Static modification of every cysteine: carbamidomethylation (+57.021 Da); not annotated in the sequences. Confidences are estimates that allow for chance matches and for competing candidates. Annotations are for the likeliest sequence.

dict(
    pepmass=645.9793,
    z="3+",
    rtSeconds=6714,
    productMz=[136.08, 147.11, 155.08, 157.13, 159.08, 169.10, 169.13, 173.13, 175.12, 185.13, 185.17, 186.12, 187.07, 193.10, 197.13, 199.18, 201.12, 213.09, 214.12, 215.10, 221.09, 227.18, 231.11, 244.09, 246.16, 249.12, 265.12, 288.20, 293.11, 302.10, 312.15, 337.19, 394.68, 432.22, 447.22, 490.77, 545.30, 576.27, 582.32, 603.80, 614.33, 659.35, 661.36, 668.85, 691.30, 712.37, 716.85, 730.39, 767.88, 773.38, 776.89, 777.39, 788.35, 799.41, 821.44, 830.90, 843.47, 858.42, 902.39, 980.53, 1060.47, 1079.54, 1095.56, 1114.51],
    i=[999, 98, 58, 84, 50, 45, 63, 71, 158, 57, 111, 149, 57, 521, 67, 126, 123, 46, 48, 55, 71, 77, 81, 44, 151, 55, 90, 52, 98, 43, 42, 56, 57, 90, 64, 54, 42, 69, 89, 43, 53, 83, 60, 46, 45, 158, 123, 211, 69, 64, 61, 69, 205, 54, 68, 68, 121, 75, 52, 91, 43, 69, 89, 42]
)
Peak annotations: 136.08 Y immonium | 193.10 a2 | 730.39 y7 | 175.12 y1 | 712.37 y13 2+ | 246.16 y2 | 201.12 internal SL | 843.47 y8 | 293.11 internal YE | 980.53 y9 | 265.12 internal YE-CO | 432.22 y4 | 1095.56 y10 | 157.13 internal LA-CO | 659.35 y6 | 858.42 y15 2+ | 173.13 internal SL-CO | 221.09 b2 | 767.88 y14-H2O 2+ | 777.39 y14 2+ isotope | 776.89 y14 2+ | 185.13 internal LA | 187.07 internal GE | 490.77 y9 2+ | 159.08 internal GE-CO | 668.85 y12 2+ | 244.09 internal QD | 603.80 y11-NH3 2+ | 545.30 y5
Interpretation: GYYESLQDHLANIGEAR
P(correct): 99%
Monoisotopic mass: 1934.9123 Da; Explained intensity: 61%; Backbone bonds with an ion: 13 of 16; Source protein: Hepatocyte growth factor-regulated tyrosine kinase substrate (hgrs-1, Q17796); Location: 461-477; Order not shown by the fragments: G1-Y2, L6-Q7, G14-E15

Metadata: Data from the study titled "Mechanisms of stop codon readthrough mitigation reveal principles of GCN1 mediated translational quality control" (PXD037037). The study's record names Caenorhabditis elegans and Homo sapiens. Protease used: trypsin. Fragmentation: HCD; instrument: Q Exactive HF.